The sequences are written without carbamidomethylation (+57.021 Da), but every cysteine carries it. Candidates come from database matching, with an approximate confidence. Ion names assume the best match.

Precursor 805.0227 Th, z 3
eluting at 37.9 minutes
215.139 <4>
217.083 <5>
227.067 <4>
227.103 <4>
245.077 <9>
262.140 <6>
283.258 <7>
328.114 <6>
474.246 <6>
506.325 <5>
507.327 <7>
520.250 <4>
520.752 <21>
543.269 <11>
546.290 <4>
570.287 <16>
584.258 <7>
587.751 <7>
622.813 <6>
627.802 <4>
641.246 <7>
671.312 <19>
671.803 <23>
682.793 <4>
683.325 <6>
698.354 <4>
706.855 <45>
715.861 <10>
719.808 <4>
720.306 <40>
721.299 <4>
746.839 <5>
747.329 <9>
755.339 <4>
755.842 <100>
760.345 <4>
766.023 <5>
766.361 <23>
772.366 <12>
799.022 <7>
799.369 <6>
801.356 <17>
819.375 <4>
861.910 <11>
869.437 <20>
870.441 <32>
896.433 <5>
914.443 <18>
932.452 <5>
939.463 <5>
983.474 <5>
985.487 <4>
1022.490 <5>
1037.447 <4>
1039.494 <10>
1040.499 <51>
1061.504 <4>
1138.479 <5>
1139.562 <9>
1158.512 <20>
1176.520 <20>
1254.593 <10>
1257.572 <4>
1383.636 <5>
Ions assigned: 1040.50 [y9-H3PO4], 520.75 [y9-H3PO4++], 1158.51 [b10-H2O], 1176.52 [b10], 801.36 [b7-H2O], 570.29 [y10-H3PO4++], 772.37 [p-H3PO4+++], 861.91 [y15-H3PO4++], 1254.59 [y11-H3PO4], 1139.56 [y10-H3PO4], 584.26 [int(PEIED)], 799.02 [p-H2O+++], 283.26 [y2], 328.11 [b3-H2O], 683.33 [int(PEIEDV)], 932.45 [b8], 1138.48 [y9], 217.08 [b2], 983.47 [y8-H3PO4], 1383.64 [y12-H3PO4], 896.43 [y7-H2O], 819.38 [b7], 627.80 [y11-H3PO4++], 1061.50 [b9], 985.49 [y17-H3PO4++], 1257.57 [b11-H2O]
Peptide: ESEDK[Label:2H(4)]PEIEDVGS[Phospho]DEEEEK[Label:2H(4)]K[Label:2H(4)]
Confidence in the match: 99%
Elemental formula: C94H138[2H]12N23O48P
Monoisotopic mass: 2412.0494 Da
Precursor mass error: -1.3 ppm
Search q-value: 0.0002
Source protein: Heat shock protein HSP 90-alpha (HSP90AA1, P07900)
Residues: 251-270
Protein's organism: Homo sapiens
Neutral mass: 2412.046 Da
Stretches of unproven order: E1-S2, E3-E7, G12-E18

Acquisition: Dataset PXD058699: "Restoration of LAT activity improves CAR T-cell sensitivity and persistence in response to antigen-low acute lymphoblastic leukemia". The sample under study is from Homo sapiens. Sample conditions: strain: Jurkat (CD22BBz CAR clone) co-incubated with NALM6; material: cells; time: 15 min co-incubation; extract: phosphopeptides (TiO2 and Fe-NTA enrichment); fraction: high pH fraction 6. The enzyme used for digestion was trypsin. Setup: Q Exactive HF-X, HCD.